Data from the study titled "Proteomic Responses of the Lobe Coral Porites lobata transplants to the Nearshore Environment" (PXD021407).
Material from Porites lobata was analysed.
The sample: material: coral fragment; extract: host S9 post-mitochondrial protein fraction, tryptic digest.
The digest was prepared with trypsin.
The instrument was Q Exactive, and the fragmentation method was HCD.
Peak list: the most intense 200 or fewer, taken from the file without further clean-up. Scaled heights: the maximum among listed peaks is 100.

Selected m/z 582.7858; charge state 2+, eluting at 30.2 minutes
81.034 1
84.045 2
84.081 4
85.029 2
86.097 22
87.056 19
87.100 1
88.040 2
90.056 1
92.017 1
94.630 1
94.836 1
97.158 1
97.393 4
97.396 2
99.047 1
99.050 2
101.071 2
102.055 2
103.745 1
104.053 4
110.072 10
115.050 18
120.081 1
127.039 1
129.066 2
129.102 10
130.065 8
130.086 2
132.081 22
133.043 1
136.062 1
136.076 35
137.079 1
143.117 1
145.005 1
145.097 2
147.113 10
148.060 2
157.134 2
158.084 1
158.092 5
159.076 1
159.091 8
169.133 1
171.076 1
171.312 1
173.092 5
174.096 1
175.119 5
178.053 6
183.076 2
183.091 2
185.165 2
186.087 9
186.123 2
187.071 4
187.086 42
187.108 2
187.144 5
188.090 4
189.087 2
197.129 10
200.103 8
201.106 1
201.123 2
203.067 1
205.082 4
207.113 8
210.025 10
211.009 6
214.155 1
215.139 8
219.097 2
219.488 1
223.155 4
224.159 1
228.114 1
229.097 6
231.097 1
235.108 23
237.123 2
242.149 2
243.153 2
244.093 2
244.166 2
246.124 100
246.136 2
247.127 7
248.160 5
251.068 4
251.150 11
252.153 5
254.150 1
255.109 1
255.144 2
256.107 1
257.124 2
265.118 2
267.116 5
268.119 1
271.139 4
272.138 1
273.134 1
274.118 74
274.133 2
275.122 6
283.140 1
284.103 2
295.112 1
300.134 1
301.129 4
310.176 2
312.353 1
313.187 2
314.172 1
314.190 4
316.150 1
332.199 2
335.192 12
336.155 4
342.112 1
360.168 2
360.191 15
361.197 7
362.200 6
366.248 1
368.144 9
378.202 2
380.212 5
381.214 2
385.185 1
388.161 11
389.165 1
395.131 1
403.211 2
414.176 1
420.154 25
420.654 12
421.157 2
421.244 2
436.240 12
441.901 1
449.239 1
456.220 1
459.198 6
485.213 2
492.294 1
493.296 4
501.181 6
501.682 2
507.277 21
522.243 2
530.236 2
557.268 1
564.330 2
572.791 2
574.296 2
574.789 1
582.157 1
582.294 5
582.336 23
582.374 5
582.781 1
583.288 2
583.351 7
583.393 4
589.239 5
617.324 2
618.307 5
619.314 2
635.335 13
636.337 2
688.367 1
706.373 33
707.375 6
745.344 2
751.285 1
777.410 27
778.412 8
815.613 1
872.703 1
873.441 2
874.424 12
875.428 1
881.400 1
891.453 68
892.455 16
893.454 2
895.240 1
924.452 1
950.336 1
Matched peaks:
- 147.113: y1 +K
- 248.160: y2 +T
- 335.192: y3 +S
- 436.240: y4 +T
- 507.277: y5 +A
- 635.335: y6 +Q
- 706.373: y7 +A
- 777.410: y8 +A
- 891.453: y9 +N
- 274.118: b2 +SW
- 388.161: b3 +N
- 459.198: b4 +A
- 530.236: b5 +A
- 129.102: y1-H2O
- 130.086: y1-NH3
- 617.324: y6-H2O
- 618.307: y6-NH3
- 688.367: y7-H2O
- 873.441: y9-H2O
- 874.424: y9-NH3
- 256.107: b2-H2O
- 246.124: a2
- 360.168: a3
- 582.781: prec²⁺
- 145.097: internal AT-CO
- 158.092: internal NA-CO
- 171.076: internal TS-H2O
- 173.092: internal AT
- 186.087: internal NA
- 189.087: internal TS
- 200.103: internal AQ
- 257.124: internal NAA
- 271.139: internal AAQ
- 273.134: internal WN-CO
- 301.129: internal WN
- 385.185: internal NAAQ
- 84.045: Q-NH3 immonium
- 84.081: K-NH3 immonium
- 87.056: N immonium
- 101.071: Q immonium
- 159.091: W immonium
- 174.096: internal AT iso1
- 201.106: internal AQ iso1
- 247.127: a2 iso1
- 275.122: b2 iso1
- 389.165: b3 iso1
- 619.314: y6-NH3 iso1
- 636.337: y6 iso1
- 707.375: y7 iso1
- 778.412: y8 iso1
- 875.428: y9-NH3 iso1
- 892.455: y9 iso1
- 893.454: y9 iso2
Ranking:
1. SWNAAQATSTK: 99%
Elemental formula: C49H77N15O18
Matched intensity: 49%
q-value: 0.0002
Neutral mass: 1163.557 Da
Residues whose order the peaks leave open: S1-W2